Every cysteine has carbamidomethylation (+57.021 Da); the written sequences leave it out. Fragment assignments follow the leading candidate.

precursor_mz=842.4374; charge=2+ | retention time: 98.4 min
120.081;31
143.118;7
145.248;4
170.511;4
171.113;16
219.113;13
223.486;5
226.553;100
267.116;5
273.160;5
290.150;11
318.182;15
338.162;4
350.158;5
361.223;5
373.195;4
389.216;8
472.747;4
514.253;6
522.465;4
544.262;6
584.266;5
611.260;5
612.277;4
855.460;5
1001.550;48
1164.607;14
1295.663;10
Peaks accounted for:
- y9, 1001.550
- y10, 1164.607
- y11, 1295.663
- b2, 171.113
- b3, 318.182
- b4, 389.216
- a2, 143.118
- a4, 361.223
- internal AF, 219.113
- internal AFA, 290.150
- internal PTSID, 514.253
- F immonium, 120.081
Best hit: VAFAMYPTSIDDLLK
ID confidence: very likely
Other possibilities: none
Elemental formula: C78H122N16O23S
Calculated monoisotopic mass: 1682.8589 Da
Matched intensity: 52%
Bonds covered: 5 of 14
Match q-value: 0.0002
Organism: Fervidobacterium gondwanense

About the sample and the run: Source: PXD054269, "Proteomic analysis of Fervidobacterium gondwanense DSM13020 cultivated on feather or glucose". Biological source: Fervidobacterium gondwanense DSM 13020. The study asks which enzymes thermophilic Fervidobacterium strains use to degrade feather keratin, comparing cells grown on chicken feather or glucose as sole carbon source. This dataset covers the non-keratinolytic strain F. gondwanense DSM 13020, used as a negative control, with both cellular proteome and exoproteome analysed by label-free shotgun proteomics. Sample details: strain: DSM 13020; genome: CP126501. The digestion used trypsin. Tandem mass spectra were obtained on Orbitrap Exploris 480.